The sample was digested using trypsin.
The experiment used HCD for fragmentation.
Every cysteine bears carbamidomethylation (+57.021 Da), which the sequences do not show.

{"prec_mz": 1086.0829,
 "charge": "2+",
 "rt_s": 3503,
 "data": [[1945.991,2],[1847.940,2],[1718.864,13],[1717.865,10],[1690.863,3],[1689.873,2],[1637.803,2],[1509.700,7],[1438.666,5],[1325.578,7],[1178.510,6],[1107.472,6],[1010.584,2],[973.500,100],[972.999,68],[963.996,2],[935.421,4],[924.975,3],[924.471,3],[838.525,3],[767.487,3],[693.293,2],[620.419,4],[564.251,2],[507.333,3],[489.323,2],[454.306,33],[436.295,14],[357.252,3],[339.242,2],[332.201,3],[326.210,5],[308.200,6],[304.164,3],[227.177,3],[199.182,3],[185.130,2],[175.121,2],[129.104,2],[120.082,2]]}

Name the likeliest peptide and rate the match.
LIPPLKALFAGDIEEMEER (very strong)

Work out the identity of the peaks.
120.082	imm(F)
175.121	y1+
199.182	a2+
227.177	b2+
304.164	y2+
308.200	int(IPP)
332.201	int(ALF)
339.242	int(PLK)
436.295	int(PPLK)
507.333	int(PPLKA)
564.251	y4+
620.419	int(PPLKAL)
693.293	y5+
924.471	y16++
924.975	y16++ isotope
935.421	y7+
963.996	y17-H2O++
972.999	y17++
973.500	y17++ isotope
1107.472	y9+
1178.510	y10+
1325.578	y11+
1438.666	y12+
1509.700	y13+
1637.803	y14+
1847.940	y16+

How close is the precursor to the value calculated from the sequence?
By calculation the m/z is 1086.0745, which means an error of +7.8 ppm.

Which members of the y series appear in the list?
y1, y2, y4, y5, y7, y9, y10, y11, y12, y13, y14, y16 and y17.

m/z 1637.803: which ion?
m/z 1637.803 is labelled y14+, which refers to the last 14 residues (KALFAGDIEEMEER), charge 1+.

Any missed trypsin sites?
Uncut after K6; total 1.